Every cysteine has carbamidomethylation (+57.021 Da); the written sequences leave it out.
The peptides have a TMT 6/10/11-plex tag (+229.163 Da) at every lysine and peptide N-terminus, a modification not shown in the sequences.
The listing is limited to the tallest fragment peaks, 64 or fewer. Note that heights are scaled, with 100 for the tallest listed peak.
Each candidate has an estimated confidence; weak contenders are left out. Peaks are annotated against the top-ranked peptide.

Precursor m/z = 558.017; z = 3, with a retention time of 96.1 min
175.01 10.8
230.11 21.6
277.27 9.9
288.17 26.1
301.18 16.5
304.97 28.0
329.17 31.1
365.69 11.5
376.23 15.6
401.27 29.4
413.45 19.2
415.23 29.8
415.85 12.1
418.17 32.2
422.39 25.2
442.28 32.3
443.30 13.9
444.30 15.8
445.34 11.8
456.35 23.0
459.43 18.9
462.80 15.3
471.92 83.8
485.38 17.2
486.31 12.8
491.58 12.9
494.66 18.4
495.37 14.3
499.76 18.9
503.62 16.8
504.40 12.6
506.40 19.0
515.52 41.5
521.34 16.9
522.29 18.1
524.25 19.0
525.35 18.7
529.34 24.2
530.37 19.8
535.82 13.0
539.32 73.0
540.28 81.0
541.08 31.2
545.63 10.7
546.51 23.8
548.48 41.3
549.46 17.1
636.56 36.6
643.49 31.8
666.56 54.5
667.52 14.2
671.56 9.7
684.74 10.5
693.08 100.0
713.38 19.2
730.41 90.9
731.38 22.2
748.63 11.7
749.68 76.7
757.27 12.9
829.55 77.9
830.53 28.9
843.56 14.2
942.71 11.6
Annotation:
175.01  y1
288.17  y2
401.27  y3
529.34  y4
643.49  y5
730.41  y6
365.69  y6^2
843.56  y7
422.39  y7^2
456.35  b2
666.56  b4
829.55  b5
942.71  b6
471.92  b6^2
515.52  b7^2
636.56  b9^2
693.08  b10^2
749.68  b11^2
713.38  y6-NH3
667.52  b4 13C
731.38  y6 13C
830.53  b5 13C
Best match: LLPLYLSNQLLR (firm, 99%)
Modified residues: only the fixed ones
Monoisotopic mass: 1671.0286 Da
Observed mass: 1671.029 Da

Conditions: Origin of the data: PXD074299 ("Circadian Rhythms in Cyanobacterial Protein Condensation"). This one is from Synechococcus elongatus PCC 7942 = FACHB-805. Experimental condition: strain: PCC 7942; time: dusk; extract: insoluble pellet fraction. The proteins were cleaved with trypsin. Instrument used: Orbitrap Fusion Lumos. Fragmentation used: CID. Fragment m/z values are accurate only to about 0.5.